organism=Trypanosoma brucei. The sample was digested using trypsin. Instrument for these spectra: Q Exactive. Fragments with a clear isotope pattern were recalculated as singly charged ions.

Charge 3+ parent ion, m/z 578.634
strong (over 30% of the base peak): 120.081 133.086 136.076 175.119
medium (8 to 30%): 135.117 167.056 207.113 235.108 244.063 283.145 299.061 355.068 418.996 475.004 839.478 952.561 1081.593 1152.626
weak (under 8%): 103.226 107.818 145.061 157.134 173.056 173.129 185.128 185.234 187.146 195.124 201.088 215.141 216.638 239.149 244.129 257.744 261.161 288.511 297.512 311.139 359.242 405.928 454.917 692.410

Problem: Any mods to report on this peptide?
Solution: No, none.

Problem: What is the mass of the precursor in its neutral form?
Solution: It comes to 1732.880 Da, via (m/z − 1.00728) × 3.

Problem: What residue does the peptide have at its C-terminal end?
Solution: R (arginine).

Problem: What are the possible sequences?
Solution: DGVFYAELFEFLKR - 0.99

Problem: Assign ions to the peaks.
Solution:
| m/z | ion |
|---|---|
| 120.081 | F immonium |
| 136.076 | Y immonium |
| 175.119 | y1 |
| 839.478 | y6 |
| 952.561 | y7 |
| 283.145 | internal-FY-28 |
| 1081.593 | y8 |
| 235.108 | internal-YA |
| 207.113 | internal-YA-28 |
| 173.056 | b2 |
| 145.061 | a2 |
| 692.410 | y5 |
| 311.139 | internal-FY |
| 244.129 | a3 |
| 261.161 | internal-LF |
| 201.088 | internal-AE |

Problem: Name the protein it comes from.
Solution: 40S ribosomal protein S3 (Tb09.160.4450, Q38EW1), residues 65 to 78 (shared; other genes: 1).

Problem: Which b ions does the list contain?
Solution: b2.

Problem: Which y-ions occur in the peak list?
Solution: y1, y5, y6, y7 and y8.

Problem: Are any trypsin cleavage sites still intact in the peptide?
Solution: The sequence shows 1: after K13.